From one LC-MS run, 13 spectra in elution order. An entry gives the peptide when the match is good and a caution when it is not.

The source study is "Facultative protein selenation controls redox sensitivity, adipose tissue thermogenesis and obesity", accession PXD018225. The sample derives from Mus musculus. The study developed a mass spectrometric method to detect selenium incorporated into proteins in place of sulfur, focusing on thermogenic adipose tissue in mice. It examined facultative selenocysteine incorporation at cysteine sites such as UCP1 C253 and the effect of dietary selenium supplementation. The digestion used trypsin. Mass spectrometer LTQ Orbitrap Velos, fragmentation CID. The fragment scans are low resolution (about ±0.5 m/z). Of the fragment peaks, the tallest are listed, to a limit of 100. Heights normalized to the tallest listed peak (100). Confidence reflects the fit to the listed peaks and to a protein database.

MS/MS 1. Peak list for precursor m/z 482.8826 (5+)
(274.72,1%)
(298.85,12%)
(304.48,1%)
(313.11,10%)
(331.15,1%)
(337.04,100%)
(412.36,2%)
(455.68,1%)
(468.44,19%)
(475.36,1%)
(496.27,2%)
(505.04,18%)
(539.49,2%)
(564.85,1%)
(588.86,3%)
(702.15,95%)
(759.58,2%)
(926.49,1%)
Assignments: nothing assigned
Candidates, best first: none found
Measured neutral mass: 2409.377 Da

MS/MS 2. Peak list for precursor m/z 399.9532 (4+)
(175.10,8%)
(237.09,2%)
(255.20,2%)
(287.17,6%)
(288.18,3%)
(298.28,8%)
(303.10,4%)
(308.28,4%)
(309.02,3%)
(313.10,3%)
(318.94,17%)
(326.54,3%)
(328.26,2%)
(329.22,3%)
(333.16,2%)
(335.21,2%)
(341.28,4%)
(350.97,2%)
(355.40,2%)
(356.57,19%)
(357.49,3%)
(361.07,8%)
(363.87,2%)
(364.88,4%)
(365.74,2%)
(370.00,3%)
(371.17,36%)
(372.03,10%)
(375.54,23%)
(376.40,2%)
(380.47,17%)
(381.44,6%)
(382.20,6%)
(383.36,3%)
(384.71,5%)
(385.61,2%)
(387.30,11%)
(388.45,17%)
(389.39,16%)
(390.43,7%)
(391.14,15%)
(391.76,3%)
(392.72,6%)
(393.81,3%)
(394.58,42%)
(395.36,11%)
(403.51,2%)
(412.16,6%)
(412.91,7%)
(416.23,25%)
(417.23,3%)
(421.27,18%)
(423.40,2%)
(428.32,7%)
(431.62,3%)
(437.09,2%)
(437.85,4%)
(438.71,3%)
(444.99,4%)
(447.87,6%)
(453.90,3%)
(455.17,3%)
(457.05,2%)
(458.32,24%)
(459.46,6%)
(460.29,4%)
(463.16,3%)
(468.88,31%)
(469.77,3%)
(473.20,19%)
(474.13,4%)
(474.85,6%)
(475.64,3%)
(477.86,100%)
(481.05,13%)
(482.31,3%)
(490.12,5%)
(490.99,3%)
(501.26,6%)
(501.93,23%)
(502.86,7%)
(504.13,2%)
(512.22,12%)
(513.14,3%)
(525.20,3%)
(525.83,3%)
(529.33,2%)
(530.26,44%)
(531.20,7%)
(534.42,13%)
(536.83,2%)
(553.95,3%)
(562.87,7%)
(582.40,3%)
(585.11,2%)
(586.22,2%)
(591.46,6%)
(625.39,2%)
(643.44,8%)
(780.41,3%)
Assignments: nothing assigned
Candidates, best first: unknown
Measured neutral mass: 1595.784 Da

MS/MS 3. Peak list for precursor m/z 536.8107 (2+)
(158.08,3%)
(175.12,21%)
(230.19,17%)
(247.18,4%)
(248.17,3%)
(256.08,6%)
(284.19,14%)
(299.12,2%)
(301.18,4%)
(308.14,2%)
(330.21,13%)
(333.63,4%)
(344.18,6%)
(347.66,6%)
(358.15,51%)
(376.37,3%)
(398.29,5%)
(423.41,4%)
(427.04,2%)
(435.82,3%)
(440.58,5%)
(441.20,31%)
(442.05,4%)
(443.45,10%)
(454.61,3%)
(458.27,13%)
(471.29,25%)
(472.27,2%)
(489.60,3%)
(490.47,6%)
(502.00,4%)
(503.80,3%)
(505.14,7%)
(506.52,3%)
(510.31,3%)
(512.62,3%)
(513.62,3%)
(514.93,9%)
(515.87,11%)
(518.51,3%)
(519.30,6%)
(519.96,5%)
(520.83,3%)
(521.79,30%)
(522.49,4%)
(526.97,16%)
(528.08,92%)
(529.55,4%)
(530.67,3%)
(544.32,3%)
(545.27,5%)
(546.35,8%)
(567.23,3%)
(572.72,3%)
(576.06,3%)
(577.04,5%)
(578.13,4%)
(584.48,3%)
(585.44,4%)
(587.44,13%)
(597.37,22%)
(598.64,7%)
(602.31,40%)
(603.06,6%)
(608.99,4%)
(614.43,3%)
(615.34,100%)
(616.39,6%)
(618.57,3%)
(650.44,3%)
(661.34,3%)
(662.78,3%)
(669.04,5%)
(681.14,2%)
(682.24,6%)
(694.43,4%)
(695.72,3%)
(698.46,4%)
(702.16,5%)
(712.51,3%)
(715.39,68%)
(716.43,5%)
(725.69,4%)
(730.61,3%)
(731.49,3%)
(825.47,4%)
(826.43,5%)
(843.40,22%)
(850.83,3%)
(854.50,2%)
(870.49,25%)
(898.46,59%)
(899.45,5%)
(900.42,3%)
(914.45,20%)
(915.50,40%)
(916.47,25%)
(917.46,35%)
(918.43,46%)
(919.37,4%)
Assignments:
175.12 → y1
458.27 → y3
528.08 → precursor-H2O²⁺
587.44 → a4
597.37 → b4-H2O
615.34 → b4
694.43 → b5-H2O
870.49 → a6
898.46 → b6
899.45 → b6 iso1
Candidates, best first:
1) [+229.1629]-LNTGPWR - very likely
Mass error: +3.8 ppm; Measured neutral mass: 1071.607 Da

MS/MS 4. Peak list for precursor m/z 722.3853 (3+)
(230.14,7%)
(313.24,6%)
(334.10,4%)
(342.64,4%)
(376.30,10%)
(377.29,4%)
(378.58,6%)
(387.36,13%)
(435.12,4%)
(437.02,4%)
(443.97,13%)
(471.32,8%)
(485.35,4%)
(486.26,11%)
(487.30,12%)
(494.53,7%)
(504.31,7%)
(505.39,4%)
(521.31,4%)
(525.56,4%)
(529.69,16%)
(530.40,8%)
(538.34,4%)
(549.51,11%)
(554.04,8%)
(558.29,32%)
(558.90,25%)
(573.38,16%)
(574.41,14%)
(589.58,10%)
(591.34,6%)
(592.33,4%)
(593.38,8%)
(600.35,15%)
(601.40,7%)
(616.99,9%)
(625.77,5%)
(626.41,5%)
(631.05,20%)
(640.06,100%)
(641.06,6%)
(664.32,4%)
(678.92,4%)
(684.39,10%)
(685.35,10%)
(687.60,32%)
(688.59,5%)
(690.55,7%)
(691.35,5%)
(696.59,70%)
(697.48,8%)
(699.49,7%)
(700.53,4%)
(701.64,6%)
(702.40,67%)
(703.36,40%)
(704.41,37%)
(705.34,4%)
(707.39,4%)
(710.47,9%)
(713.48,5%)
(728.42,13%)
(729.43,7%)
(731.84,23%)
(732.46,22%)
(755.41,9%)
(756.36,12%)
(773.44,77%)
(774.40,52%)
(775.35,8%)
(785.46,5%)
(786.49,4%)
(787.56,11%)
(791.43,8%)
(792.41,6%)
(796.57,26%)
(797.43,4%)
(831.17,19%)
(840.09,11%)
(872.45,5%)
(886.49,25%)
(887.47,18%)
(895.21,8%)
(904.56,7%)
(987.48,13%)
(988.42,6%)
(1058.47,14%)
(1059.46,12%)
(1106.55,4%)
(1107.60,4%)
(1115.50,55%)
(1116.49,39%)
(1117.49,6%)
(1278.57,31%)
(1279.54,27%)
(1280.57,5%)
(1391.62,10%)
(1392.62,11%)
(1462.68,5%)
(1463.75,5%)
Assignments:
376.30 → y1
377.29 → y1 iso1
387.36 → y4²⁺
486.26 → y2-H2O
487.30 → y2-NH3
504.31 → y2
558.90 → b8-H2O²⁺
600.35 → y3-NH3
601.40 → y3-NH3 iso1
640.06 → y8²⁺
684.39 → b4-H2O
696.59 → b10²⁺
702.40 → b4
703.36 → b4 iso1
732.46 → y10²⁺
755.41 → y4-H2O
773.44 → y4
886.49 → b6
887.47 → b6 iso1
987.48 → b7
988.42 → b7 iso1
1392.62 → b10
1463.75 → y10
Candidates, best first:
1) [+229.1629]-EPMDLATM[+15.9949]EERIQK[+229.1629] - likely
Measured neutral mass: 2164.134 Da

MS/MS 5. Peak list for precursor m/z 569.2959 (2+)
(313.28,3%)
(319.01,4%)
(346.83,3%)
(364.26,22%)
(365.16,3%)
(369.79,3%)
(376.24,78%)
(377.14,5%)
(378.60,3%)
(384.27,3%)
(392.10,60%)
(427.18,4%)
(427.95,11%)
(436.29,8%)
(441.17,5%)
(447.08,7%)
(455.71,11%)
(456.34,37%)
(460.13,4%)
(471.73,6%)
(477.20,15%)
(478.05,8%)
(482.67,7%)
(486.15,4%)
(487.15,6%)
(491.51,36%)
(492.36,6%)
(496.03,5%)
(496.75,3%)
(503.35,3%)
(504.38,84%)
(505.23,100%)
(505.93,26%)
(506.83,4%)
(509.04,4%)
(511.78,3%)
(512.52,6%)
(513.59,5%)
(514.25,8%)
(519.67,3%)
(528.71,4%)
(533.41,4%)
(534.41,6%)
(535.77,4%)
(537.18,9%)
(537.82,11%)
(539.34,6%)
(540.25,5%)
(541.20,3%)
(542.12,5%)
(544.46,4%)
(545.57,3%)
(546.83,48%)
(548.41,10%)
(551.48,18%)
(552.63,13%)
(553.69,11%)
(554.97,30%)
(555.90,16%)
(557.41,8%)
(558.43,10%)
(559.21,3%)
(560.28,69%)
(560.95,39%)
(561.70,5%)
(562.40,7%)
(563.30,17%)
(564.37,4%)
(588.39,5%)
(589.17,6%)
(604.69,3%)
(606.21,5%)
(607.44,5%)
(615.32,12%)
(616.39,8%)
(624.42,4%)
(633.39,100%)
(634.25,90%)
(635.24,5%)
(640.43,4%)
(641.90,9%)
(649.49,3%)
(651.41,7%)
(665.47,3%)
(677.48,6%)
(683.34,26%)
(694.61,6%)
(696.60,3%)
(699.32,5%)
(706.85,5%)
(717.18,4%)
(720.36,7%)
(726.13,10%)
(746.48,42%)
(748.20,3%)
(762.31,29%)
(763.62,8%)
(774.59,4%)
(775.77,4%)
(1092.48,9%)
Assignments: nothing assigned
Candidates, best first: no confident match
Measured neutral mass: 1136.577 Da

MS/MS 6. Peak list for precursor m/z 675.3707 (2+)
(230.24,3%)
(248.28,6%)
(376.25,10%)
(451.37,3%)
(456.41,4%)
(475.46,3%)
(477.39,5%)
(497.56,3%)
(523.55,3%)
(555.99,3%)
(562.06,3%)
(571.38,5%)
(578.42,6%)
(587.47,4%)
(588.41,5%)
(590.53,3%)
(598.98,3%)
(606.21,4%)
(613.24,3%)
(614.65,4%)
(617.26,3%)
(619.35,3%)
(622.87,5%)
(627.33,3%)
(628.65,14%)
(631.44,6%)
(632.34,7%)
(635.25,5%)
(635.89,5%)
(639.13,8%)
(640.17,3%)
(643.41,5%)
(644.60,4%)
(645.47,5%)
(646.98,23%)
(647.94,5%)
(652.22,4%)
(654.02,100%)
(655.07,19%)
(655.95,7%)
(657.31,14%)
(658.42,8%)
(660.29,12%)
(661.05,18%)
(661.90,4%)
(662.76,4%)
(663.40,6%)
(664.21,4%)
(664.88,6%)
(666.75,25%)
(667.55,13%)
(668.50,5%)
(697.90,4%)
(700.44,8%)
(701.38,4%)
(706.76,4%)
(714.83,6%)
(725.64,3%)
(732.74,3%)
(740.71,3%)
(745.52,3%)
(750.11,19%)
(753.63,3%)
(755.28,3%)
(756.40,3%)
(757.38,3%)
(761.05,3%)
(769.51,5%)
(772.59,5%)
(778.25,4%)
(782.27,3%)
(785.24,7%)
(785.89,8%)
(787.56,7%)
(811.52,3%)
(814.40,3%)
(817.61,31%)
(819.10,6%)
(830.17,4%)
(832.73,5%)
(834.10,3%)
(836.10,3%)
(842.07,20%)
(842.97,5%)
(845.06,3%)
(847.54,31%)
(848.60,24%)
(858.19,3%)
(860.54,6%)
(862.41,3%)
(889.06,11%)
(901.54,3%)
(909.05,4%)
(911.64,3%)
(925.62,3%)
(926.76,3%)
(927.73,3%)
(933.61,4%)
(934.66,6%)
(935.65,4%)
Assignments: nothing assigned
Candidates, best first: no confident match
Measured neutral mass: 1348.727 Da

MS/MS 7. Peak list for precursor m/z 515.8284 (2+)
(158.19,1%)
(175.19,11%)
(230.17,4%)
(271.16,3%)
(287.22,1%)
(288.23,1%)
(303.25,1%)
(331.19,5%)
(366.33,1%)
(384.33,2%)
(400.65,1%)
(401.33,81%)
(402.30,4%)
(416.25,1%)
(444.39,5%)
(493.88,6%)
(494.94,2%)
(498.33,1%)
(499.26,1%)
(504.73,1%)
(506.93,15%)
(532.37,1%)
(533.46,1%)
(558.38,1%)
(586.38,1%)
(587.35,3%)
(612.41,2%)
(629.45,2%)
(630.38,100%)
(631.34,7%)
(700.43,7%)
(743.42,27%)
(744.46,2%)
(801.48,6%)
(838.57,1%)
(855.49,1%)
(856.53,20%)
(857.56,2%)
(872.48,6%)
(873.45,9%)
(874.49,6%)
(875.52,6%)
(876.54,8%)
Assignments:
175.19 → y1
271.16 → y2-NH3
331.19 → b1
401.33 → y3
402.30 → y3 iso1
444.39 → b2
506.93 → precursor-H2O²⁺
587.35 → y5
630.38 → b4
631.34 → b4 iso1
700.43 → y6
743.42 → b5
744.46 → b5 iso1
856.53 → b6
857.56 → b6 iso1
Candidates, best first:
1) [+229.1629]-TIADIIR - likely
Measured neutral mass: 1029.642 Da

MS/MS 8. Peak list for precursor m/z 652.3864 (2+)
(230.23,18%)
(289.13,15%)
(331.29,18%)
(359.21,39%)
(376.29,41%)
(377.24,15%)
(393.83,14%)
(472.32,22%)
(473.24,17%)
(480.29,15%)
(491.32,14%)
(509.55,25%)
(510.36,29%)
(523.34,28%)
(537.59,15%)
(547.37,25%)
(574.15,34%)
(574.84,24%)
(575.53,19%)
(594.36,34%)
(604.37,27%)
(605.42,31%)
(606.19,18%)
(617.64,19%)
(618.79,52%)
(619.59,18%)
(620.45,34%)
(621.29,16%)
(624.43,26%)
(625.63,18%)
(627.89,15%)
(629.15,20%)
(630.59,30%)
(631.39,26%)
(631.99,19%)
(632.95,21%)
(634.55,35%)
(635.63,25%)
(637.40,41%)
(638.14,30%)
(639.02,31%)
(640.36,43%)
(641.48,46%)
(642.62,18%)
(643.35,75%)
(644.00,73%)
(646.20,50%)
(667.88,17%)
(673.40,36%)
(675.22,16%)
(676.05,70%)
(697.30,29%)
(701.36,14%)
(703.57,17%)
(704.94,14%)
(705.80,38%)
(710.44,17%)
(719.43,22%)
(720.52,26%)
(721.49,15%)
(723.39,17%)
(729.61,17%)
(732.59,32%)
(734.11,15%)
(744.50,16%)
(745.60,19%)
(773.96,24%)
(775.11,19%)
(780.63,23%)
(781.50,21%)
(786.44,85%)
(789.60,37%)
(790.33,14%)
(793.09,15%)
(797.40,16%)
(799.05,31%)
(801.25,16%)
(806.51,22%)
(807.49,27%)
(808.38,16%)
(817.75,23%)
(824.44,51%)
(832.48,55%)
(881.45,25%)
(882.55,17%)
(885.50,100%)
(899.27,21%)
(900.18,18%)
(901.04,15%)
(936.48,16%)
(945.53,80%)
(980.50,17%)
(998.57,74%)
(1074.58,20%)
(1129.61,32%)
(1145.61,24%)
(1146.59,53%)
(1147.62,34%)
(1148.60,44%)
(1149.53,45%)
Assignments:
289.13 → y2-NH3
331.29 → a1
359.21 → b1
472.32 → b2
631.39 → y5
643.35 → precursor-H2O²⁺
673.40 → b4
786.44 → b5
832.48 → y7
885.50 → b6
945.53 → y8
980.50 → b7-H2O
998.57 → b7
1129.61 → b8
Candidates, best first:
1) [+229.1629]-EISNLVIMR - very likely
Mass error: +3.8 ppm; Measured neutral mass: 1302.758 Da

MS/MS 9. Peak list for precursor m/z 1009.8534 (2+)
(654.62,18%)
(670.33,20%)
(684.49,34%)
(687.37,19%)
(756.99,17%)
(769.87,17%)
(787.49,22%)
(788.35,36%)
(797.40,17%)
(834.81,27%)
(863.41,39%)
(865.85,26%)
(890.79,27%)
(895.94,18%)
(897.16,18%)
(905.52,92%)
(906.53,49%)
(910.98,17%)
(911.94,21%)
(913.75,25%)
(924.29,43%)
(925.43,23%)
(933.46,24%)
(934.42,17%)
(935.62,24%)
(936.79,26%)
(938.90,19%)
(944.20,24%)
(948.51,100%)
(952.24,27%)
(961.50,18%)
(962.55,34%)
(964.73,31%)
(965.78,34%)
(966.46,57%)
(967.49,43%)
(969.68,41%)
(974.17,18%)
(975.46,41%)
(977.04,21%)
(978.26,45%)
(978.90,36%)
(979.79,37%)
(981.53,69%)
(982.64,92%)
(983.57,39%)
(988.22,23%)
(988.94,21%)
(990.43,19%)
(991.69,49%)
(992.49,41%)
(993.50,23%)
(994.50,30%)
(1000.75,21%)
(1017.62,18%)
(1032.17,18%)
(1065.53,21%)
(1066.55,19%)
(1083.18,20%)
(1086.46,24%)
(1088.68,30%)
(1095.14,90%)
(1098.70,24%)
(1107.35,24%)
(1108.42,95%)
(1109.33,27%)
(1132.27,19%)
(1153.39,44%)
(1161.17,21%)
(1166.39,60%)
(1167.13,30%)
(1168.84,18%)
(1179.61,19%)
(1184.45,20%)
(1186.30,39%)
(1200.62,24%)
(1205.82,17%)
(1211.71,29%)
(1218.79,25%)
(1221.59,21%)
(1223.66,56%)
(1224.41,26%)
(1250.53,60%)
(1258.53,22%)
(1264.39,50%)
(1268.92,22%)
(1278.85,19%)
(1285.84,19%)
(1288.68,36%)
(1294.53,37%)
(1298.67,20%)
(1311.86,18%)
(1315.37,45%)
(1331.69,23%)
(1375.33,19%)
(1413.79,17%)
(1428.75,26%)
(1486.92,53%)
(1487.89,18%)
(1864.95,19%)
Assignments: nothing assigned
Candidates, best first: no reliable match
Measured neutral mass: 2017.692 Da

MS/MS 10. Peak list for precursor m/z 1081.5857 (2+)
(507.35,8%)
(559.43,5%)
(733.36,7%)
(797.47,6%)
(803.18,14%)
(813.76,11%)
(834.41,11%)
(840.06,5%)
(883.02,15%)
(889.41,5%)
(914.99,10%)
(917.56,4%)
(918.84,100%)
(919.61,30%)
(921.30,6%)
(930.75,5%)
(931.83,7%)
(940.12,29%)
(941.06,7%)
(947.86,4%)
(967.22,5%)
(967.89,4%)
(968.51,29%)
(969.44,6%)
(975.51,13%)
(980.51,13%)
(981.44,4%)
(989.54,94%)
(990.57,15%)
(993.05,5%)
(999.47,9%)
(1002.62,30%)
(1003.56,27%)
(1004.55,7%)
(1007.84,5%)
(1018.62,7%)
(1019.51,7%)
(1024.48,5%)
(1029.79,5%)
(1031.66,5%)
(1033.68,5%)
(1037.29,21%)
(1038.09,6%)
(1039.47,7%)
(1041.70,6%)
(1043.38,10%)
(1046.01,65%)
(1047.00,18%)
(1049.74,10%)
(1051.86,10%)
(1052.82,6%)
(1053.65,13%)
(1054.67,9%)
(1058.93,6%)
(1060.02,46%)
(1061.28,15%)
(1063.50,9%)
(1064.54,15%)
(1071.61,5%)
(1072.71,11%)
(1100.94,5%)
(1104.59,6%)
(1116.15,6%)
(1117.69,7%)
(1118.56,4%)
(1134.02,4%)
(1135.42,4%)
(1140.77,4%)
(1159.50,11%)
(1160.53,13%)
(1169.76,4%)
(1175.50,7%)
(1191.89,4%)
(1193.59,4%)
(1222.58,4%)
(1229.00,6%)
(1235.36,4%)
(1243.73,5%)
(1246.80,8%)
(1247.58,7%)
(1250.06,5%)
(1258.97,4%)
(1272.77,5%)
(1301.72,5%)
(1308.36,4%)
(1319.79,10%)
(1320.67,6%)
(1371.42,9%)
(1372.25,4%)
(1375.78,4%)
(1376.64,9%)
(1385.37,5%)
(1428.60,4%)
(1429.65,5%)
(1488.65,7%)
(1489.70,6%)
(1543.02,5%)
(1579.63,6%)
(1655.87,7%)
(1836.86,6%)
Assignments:
918.84 → y5
1072.71 → precursor-H2O²⁺
1429.65 → b11
Candidates, best first:
1) [+229.1629]-GVC[+125.0477]PEM[+15.9949]EQAGGK[+229.1629]K[+229.1629] - toss-up
Measured neutral mass: 2161.157 Da

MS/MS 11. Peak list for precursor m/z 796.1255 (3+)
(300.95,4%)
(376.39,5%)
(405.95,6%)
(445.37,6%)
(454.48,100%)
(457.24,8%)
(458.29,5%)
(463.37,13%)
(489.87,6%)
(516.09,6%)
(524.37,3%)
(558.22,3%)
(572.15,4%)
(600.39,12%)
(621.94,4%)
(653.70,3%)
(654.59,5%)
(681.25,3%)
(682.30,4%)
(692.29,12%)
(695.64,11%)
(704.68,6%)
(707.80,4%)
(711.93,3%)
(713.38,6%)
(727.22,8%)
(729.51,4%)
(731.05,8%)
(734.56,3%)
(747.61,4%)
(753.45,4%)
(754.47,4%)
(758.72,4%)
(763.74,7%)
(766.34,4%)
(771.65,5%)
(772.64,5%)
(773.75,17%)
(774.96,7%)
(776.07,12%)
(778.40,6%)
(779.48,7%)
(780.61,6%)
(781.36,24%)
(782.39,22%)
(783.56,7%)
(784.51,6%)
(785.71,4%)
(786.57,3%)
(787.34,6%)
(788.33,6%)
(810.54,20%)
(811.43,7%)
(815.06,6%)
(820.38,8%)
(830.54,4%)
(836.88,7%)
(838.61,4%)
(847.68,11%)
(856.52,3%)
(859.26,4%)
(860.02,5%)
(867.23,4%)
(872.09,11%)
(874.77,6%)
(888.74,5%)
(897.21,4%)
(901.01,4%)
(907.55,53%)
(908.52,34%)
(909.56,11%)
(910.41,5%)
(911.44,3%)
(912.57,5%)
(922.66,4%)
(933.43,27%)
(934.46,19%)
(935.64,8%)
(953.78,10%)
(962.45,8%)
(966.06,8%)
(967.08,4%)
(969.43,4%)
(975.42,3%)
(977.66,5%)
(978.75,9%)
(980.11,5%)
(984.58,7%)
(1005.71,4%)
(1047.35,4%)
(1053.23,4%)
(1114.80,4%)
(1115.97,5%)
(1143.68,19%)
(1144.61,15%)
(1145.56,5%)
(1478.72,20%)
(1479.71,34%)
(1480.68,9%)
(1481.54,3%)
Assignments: nothing assigned
Candidates, best first: not identified
Measured neutral mass: 2385.355 Da

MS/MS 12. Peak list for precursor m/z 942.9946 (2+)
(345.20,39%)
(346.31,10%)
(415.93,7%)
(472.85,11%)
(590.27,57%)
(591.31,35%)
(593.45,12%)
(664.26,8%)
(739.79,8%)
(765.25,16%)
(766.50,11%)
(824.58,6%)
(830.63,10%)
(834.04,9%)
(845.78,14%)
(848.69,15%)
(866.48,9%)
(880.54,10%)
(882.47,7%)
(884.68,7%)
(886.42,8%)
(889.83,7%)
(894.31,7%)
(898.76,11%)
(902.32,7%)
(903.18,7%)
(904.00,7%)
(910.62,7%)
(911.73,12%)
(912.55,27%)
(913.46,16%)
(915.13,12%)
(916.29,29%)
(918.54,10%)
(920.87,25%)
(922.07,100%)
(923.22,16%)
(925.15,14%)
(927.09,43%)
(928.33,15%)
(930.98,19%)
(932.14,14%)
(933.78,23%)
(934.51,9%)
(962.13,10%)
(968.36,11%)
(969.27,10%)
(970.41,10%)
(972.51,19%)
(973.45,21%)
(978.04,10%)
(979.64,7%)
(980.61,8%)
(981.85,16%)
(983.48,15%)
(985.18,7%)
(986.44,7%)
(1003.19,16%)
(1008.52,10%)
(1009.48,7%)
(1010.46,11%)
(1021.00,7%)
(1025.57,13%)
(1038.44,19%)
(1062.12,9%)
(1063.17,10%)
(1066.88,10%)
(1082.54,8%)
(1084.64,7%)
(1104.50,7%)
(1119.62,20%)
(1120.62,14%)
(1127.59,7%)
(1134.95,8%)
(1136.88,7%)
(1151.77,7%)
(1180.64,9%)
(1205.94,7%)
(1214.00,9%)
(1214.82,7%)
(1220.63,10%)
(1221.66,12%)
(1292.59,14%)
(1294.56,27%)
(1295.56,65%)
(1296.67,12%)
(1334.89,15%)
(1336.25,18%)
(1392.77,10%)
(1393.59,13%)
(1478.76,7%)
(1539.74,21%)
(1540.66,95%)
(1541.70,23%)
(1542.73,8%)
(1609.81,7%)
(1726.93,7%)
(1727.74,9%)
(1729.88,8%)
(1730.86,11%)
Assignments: nothing assigned
Candidates, best first: unknown
Measured neutral mass: 1883.975 Da

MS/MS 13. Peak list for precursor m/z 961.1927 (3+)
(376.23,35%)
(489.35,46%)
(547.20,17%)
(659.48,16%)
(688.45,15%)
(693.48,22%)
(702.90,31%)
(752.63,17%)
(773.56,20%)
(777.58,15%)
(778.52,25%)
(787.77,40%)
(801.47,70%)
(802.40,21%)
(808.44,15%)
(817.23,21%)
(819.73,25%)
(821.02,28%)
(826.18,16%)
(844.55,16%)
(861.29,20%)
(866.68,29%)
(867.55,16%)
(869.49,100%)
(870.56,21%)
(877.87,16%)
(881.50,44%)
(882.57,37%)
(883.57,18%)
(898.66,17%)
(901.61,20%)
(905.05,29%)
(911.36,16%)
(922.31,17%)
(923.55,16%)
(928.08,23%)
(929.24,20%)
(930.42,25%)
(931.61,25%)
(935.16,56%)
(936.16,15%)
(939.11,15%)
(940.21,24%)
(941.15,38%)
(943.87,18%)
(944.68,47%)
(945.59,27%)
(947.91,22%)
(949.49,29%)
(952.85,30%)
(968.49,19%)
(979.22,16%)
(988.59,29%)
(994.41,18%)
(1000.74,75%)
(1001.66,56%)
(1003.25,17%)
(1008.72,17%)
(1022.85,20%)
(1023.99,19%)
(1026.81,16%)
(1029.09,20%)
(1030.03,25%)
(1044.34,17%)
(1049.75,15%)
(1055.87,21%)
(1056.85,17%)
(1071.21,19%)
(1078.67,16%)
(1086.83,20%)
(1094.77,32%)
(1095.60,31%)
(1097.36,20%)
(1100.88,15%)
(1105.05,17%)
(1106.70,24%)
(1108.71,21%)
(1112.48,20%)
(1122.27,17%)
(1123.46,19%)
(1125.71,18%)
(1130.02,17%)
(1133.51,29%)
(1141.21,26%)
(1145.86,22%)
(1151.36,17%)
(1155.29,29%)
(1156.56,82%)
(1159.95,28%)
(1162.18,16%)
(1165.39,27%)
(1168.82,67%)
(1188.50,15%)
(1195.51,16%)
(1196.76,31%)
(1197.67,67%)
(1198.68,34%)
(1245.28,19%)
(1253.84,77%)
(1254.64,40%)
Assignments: nothing assigned
Candidates, best first: unknown
Measured neutral mass: 2880.556 Da